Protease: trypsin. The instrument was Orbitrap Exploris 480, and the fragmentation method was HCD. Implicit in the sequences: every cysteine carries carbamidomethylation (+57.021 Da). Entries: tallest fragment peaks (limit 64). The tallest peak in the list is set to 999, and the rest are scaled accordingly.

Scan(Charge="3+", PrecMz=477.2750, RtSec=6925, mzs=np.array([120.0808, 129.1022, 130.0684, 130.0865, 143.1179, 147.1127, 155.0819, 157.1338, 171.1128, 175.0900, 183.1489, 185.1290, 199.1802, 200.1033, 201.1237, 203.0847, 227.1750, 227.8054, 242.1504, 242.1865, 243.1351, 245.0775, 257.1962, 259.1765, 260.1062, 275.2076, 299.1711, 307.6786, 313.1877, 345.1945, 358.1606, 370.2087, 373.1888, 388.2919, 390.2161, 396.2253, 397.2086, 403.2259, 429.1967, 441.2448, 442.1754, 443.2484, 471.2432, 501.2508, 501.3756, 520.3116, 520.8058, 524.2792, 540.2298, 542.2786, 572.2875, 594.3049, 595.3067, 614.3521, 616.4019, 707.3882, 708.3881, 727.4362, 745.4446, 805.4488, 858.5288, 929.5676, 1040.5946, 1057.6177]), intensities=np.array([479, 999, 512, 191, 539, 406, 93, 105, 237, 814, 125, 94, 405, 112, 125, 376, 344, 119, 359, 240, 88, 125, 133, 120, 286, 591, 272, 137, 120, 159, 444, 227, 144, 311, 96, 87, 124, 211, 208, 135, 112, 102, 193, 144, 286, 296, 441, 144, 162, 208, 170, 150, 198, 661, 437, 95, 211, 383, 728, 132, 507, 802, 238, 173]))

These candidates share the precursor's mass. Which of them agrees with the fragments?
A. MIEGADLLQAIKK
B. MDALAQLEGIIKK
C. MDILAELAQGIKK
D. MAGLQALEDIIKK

D - MAGLQALEDIIKK. A count of matched b and y ions gives 3 for A, 4 for B, 3 for C and 14 for D.

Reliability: 99%
Assignments:
129.1022  y1-H2O+
130.0865  y1-NH3+
143.1179  internal GL-CO
147.1127  y1+
157.1338  internal AL-CO
171.1128  internal GL
175.0900  a2+
185.1290  internal AL
199.1802  internal II-CO
200.1033  internal QA
203.0847  b2+
227.1750  internal II
242.1504  internal LQ
242.1865  internal IK
243.1351  internal LE
245.0775  internal ED
257.1962  y2-H2O+
260.1062  b3+
275.2076  y2+
299.1711  internal GLQ
313.1877  internal LQA
345.1945  a4+
358.1606  internal LED
370.2087  internal AGLQ
373.1888  b4+
388.2919  y3+
429.1967  internal ALED
471.2432  internal LEDI
501.2508  b5+
501.3756  y4+
520.3116  y9-H2O++
520.8058  y9-NH3++
572.2875  b6+
616.4019  y5+
727.4362  y6-H2O+
745.4446  y6+
858.5288  y7+
929.5676  y8+
1040.5946  y9-NH3+
1057.6177  y9+